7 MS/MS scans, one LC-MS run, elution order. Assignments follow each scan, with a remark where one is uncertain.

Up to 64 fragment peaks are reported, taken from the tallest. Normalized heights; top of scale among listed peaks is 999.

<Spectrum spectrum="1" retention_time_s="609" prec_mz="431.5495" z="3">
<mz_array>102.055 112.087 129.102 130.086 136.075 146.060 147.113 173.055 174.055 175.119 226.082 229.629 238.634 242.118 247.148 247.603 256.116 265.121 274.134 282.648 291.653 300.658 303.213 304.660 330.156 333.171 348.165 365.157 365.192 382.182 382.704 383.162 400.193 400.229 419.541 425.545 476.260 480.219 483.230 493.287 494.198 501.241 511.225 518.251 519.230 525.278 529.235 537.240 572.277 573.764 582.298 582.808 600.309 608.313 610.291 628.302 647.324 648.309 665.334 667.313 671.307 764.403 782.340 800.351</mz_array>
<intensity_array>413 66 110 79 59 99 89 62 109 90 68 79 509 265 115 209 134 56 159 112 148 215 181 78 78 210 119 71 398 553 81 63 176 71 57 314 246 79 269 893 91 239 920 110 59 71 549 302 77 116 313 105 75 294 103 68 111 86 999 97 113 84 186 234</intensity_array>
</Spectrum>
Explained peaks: 102.055 a1, 112.087 immonium R-NH3, 129.102 y1-H2O, 130.086 y1-NH3, 147.113 y1, 173.055 GD internal, 226.082 b2-H2O, 238.634 y3-NH3(2+), 247.148 y3(2+), 256.116 b4-H2O(2+), 265.121 b4(2+), 303.213 y2, 304.660 y4(2+), 333.171 y5(2+), 382.182 b3-H2O, 382.704 y6(2+), 383.162 b3-NH3, 400.193 b3, 425.545 precursor-H2O(3+), 476.260 y3-NH3, 493.287 y3, 501.241 a4, 511.225 b4-H2O, 519.230 GDW[+3.9949]R internal, 525.278 y8(2+), 529.235 b4, 573.764 b9(2+), 582.298 y9(2+), 600.309 a5, 608.313 y4, 610.291 b5-H2O, 628.302 b5, 647.324 y5-H2O, 648.309 y5-NH3, 665.334 y5, 667.313 b6-H2O, 764.403 y6, 782.340 b7-H2O, 800.351 b7
Rank 1: ENREVGDW[+3.9949]RK, 0.90
PTMs: oxidation to kynurenine on W8; Neutral mass: 1291.627 Da

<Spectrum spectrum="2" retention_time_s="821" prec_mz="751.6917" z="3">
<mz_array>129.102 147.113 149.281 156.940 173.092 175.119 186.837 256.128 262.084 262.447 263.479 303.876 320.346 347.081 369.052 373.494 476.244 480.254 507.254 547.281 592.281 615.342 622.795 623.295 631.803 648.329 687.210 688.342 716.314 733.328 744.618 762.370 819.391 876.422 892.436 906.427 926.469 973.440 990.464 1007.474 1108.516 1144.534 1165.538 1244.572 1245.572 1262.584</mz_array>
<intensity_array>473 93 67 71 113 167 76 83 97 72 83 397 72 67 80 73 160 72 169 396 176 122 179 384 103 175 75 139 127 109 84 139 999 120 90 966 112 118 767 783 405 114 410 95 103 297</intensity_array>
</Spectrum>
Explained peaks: 173.092 TA internal, 175.119 y1, 256.128 PGT internal, 262.084 NM[+15.9949] internal, 476.244 y4, 547.281 y5, 615.342 b6, 622.795 y13-H2O(2+), 623.295 b12(2+), 631.803 y13(2+), 648.329 y6, 762.370 y7, 819.391 y8, 876.422 b8, 906.427 y9, 926.469 b9-CH4SO, 973.440 b9-NH3, 990.464 b9, 1007.474 y10, 1108.516 y11, 1144.534 b11, 1165.538 y12, 1244.572 y13-H2O, 1245.572 b12, 1262.584 y13
Rank 1: KSTGQLNM[+15.9949]NPGTTSGNTATAER isolated at M+1, 0.99
PTMs: oxidation on M8; Neutral mass: 2252.053 Da (M+1 peak)

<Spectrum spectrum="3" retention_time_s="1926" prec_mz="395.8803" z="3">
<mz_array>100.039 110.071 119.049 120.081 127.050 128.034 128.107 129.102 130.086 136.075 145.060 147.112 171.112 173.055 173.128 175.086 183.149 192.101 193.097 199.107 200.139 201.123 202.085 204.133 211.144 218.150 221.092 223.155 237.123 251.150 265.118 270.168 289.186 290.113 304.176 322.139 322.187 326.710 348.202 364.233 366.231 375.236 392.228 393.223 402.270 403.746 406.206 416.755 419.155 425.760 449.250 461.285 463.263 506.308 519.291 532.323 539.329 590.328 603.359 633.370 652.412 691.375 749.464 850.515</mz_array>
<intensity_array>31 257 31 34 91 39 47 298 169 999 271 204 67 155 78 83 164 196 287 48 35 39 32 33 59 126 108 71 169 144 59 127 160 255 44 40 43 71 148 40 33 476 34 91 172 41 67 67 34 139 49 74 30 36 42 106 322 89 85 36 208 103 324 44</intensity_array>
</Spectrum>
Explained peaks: 110.071 immonium H, 129.102 y1-H2O, 130.086 y1-NH3, 136.075 immonium Y, 145.060 a2, 147.112 y1, 171.112 TP-CO internal, 173.055 b2, 183.149 PL-CO internal, 193.097 GY-CO internal, 199.107 TP internal, 200.139 y2-H2O, 201.123 y2-NH3, 211.144 PL internal, 218.150 y2, 221.092 GY internal, 223.155 LH-CO internal, 237.123 YT-CO internal, 251.150 LH internal, 265.118 YT internal, 270.168 y5(2+), 289.186 y3, 322.139 GYT internal, 322.187 HIA internal, 326.710 y6(2+), 348.202 PLH internal, 364.233 LHI internal, 375.236 y7(2+), 393.223 HIAA internal, 402.270 y4, 416.755 y8-H2O(2+), 419.155 b4-H2O, 425.760 y8(2+), 449.250 TPLH internal, 461.285 PLHI internal, 532.323 PLHIA internal, 539.329 y5, 603.359 PLHIAA internal, 652.412 y6, 749.464 y7, 850.515 y8
Rank 1: N[+0.9840]GYTPLHIAAK, 0.98
PTMs: deamidation on N1; Neutral mass: 1184.619 Da

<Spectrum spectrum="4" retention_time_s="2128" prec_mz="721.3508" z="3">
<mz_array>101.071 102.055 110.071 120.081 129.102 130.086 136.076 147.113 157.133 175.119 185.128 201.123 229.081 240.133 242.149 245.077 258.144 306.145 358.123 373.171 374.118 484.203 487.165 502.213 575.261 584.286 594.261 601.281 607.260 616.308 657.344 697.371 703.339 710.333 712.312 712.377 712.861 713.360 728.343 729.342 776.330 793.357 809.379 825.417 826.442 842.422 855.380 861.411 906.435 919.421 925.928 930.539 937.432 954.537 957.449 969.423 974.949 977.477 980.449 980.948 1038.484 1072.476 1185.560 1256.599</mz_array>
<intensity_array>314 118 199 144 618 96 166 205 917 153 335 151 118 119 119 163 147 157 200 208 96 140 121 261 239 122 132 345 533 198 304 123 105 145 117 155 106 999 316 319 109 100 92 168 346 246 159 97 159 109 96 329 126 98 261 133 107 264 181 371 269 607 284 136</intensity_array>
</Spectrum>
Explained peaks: 101.071 immonium Q, 102.055 immonium E, 110.071 immonium H, 129.102 y1-H2O, 130.086 y1-NH3, 147.113 y1, 157.133 a2, 185.128 b2, 242.149 LQ internal, 373.171 y3, 484.203 y4-H2O, 502.213 y4, 601.281 y5, 712.312 y6-NH3, 729.342 y6, 842.422 y7, 906.435 b8, 957.449 y8, 977.477 b9, 980.449 y17-H2O(2+), 980.948 y17-NH3(2+), 1072.476 y9, 1185.560 y10, 1256.599 y11
Rank 1: ALQEAHQQALDDLQVEED[-18.0106]K, 0.65; or ALQEAHQQALDDLQVEE[-18.0106]DK, 0.15; or ALQEAHQQALDDLQVE[-18.0106]EDK, 0.05
Positional isomers that this scan does not fully resolve.
Neutral mass: 2161.031 Da

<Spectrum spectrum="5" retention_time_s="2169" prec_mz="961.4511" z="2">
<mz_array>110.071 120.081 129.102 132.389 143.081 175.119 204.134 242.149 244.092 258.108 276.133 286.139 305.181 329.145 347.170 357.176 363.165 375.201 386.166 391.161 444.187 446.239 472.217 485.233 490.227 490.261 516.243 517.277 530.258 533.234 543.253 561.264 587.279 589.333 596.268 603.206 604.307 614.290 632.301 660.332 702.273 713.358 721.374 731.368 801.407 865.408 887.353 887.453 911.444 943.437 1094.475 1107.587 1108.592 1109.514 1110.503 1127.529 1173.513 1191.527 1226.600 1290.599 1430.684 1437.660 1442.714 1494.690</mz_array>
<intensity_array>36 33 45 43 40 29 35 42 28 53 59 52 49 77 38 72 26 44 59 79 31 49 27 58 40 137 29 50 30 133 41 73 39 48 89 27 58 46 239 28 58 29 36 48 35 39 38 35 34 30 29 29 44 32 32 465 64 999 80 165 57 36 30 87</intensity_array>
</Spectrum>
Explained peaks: 120.081 immonium F, 129.102 y1-H2O, 143.081 b2, 204.134 y2, 242.149 b3, 244.092 DAG internal, 276.133 AGF internal, 286.139 AVD internal, 305.181 y3, 357.176 b4, 375.201 AGFV internal, 391.161 DAGF internal, 485.233 b6, 490.261 y5, 589.333 y6, 596.268 y11(2+), 603.206 PNDM[+15.9949]Q[+0.9840] internal, 604.307 a7, 614.290 b7-H2O, 632.301 b7, 702.273 PNDM[+15.9949]Q[+0.9840]V internal, 713.358 b8-H2O, 731.368 b8, 801.407 y8-CH4SO, 865.408 y8, 1094.475 y10, 1127.529 y11-CH4SO, 1173.513 y11-H2O, 1191.527 y11, 1226.600 y12-CH4SO, 1290.599 y12, 1430.684 y14-CH4SO, 1437.660 y13, 1494.690 y14
Rank 1: AAVDAGFVPNDM[+15.9949]Q[+0.9840]VGQTGK, 0.60; or AAVDAGFVPN[+0.9840]DM[+15.9949]QVGQTGK, 0.40
Positional isomers that this scan does not fully resolve.
Neutral mass: 1920.888 Da

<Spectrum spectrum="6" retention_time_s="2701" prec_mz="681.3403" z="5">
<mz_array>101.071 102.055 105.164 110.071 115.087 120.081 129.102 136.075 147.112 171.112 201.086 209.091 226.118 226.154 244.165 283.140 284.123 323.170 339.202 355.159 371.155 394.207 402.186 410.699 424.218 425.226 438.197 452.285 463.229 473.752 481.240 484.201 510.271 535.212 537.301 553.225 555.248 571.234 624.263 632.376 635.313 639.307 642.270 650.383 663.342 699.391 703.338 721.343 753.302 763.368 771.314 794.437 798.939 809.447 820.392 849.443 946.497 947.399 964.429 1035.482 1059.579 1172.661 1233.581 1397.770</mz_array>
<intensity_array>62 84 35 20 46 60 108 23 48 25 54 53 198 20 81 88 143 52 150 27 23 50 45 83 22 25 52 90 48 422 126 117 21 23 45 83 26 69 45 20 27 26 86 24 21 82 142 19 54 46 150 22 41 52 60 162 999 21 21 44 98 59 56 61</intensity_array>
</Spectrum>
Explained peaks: 101.071 immonium Q, 102.055 a1, 110.071 immonium H, 129.102 y1-H2O, 147.112 y1, 201.086 b2, 226.118 PQ internal, 226.154 y2-H2O, 244.165 y2, 283.140 PGQ internal, 284.123 PAD internal, 323.170 PPQ internal, 339.202 PQL internal, 355.159 PADA internal, 371.155 SPAD internal, 394.207 PPQA internal, 424.218 PTPQ internal, 425.226 y7(2+), 438.197 b5-H2O, 452.285 PQLL internal, 473.752 y8(2+), 481.240 PPQAS internal, 484.201 PADAE internal, 537.301 PTPQL internal, 553.225 b6-H2O, 571.234 b6, 624.263 b7-H2O, 639.307 y5, 642.270 b7, 650.383 PTPQLL internal, 699.391 y12(2+), 703.338 PPIEEH internal, 753.302 b8-H2O, 771.314 b8, 849.443 y7, 946.497 y8, 947.399 b10-H2O, 1059.579 y9, 1172.661 y10, 1397.770 y12
Rank 1: EASPADAEPPQASPGQGAGSPTPQLLPPIEEHPK isolated at M+2, 0.90
PTMs: none; Neutral mass: 3401.665 Da (M+2 peak)

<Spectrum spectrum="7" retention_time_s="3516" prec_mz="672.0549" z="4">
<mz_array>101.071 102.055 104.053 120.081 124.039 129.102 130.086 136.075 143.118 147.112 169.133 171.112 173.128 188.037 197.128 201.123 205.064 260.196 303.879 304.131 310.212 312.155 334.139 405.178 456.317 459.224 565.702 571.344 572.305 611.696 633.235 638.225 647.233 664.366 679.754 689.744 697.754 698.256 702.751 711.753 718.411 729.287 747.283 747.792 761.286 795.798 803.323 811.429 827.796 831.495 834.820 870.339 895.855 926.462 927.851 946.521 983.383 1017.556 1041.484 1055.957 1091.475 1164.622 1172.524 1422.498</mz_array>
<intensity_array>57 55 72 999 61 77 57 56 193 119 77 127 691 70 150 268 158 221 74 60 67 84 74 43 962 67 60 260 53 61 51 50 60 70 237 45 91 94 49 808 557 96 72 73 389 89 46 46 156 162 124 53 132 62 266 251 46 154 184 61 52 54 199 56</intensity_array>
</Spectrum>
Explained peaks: 102.055 immonium E, 104.053 immonium M, 120.081 immonium F, 129.102 y1-H2O, 130.086 y1-NH3, 136.075 immonium Y, 143.118 VA-CO internal, 147.112 y1, 169.133 PV-CO internal, 171.112 VA internal, 173.128 a2, 197.128 PV internal, 201.123 b2, 205.064 GM[+15.9949] internal, 260.196 y2, 304.131 VGM[+15.9949] internal, 310.212 PVI internal, 312.155 DPV internal, 334.139 FAD internal, 405.178 b4, 456.317 y4, 459.224 FDPV internal, 571.344 y5, 718.411 y6, 831.495 y7, 946.521 y8, 1017.556 y9, 1055.957 y18(2+), 1091.475 y19(2+), 1164.622 y10, 1422.498 b13
Rank 1: TVGM[+15.9949]VAGDEESYEVFADLFDPVIK with a calcium ion in place of two protons (+37.947 Da); the site is not settled, 0.90
Neutral mass: 2684.190 Da

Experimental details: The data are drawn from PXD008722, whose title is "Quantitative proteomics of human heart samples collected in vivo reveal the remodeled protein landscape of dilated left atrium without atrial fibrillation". In terms of species, the sample is from Homo sapiens. Experimental condition: material: right atrium biopsy; clinical group: mitral valve regurgitation; fraction: 2. Proteins were cut into peptides with trypsin. Mass spectrometer Q Exactive, fragmentation HCD.